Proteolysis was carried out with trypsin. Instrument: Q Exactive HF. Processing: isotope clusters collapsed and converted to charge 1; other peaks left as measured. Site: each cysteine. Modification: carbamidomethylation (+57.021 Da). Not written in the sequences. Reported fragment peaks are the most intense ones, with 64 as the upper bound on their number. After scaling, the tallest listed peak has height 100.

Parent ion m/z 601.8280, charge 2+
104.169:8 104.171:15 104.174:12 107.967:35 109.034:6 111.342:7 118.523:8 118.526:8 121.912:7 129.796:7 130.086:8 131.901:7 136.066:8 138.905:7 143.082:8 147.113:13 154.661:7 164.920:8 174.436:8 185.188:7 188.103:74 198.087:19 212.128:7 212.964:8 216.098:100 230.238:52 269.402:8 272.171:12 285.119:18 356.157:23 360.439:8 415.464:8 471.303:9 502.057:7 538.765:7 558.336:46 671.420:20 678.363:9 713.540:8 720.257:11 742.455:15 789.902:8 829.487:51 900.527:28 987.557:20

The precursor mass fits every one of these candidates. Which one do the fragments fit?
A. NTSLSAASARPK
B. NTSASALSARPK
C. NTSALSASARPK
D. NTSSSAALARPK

Best fit: B

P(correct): 0.99
Fragment annotation:
130.086,y1-17
147.113,y1
188.103,a2
198.087,b2-18
216.098,b2
285.119,b3-18
356.157,b4-18
471.303,y4
558.336,y5
671.420,y6
742.455,y7
829.487,y8
900.527,y9
987.557,y10